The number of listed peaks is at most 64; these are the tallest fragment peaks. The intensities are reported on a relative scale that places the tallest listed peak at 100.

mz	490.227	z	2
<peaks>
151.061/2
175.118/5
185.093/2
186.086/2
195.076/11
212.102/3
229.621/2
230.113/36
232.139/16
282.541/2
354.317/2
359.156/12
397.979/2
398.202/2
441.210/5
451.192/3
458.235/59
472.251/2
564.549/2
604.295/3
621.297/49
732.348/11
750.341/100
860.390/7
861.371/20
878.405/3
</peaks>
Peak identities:
y(1) +R	175.12
y(2) +G	232.14
y(4) +PE	458.24
y(4)^2	229.62
y(5) +Y	621.30
y(6) +E	750.34
y(7) +Q	878.41
b(2) +TQ	230.11
b(3) +E	359.16
y(4)-NH3	441.21
y(7)-H2O	860.39
y(7)-NH3	861.37
b(2)-H2O	212.10
Sequence: TQEYPEGR
Confidence in the match: almost certain
Calculated mass: 978.4407 Da; Backbone bonds with an ion: 6 of 7; From protein: Acetyl-CoA carboxylase 2 (ACACB, O00763); Stretches of unproven order: P5-E6

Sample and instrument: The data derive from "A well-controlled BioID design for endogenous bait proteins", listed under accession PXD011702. The biological material was derived from Homo sapiens. Recorded for this sample: strain: HCT116; material: cells; treatment: doxorubicin and biotin; dose: doxorubicin 1 µM; biotin 50 µM; time: 24 h; medium: McCoy's 5A with dialyzed FBS; extract: streptavidin enrichment of biotinylated proteins. Digested with trypsin. Which instrument? Q Exactive. Fragment m/z values are singly charged equivalents where a charge could be assigned, and as recorded otherwise.